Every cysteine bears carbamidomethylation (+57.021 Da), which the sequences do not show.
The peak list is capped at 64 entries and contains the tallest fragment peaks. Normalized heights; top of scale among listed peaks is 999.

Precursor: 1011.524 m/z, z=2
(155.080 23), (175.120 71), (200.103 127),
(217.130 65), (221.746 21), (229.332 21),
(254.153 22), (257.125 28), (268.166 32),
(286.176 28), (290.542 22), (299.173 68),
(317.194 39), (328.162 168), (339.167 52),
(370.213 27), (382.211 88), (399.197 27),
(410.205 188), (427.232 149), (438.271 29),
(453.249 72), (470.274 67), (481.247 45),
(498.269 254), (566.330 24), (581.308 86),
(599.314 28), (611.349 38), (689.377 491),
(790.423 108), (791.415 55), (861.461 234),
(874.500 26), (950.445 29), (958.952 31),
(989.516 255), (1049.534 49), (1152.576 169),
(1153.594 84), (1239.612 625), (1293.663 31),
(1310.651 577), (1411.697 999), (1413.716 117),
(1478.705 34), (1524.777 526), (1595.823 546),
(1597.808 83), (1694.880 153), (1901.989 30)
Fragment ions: 175.120 (y(1)), 317.194 (y(3)), 689.377 (y(7)), 790.423 (y(8)), 861.461 (y(9)), 989.516 (y(10)), 1152.576 (y(11)), 1239.612 (y(12)), 1310.651 (y(13)), 1411.697 (y(14)), 1524.777 (y(15)), 1595.823 (y(16)), 1694.880 (y(17)), 200.103 (b(3)), 328.162 (b(4)), 427.232 (b(5)), 498.269 (b(6)), 611.349 (b(7)), 410.205 (b(5)-NH3), 481.247 (b(6)-NH3), 1413.716 (b(15)-NH3), 470.274 (a(6)), 257.125 (int GAQ), 268.166 (int AIT-H2O), 286.176 (int AIT), 299.173 (int AQV)
Sequences that fit: {"AGAQVAITASYQATPAGFAAR": 0.99}
Modified residues: none
Elemental formula: C89H140N26O28
Backbone bonds with an ion: 14 of 20
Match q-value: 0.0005
Measured neutral mass: 2021.033 Da
Stretches of unproven order: A1-A3, P15-F18

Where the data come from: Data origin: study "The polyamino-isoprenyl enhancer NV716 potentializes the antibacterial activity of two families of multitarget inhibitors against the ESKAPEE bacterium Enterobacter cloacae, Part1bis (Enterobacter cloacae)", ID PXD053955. In terms of species, the sample is from Enterobacter cloacae. Experimental condition: strain: ATCC 23355; material: cell lysate; extract: streptavidin enrichment of click-labelled proteins. Enzyme: trypsin. The data come from Q Exactive Plus. The peak lists were processed by MaxQuant, which moves fragments of known charge to their 1+ m/z.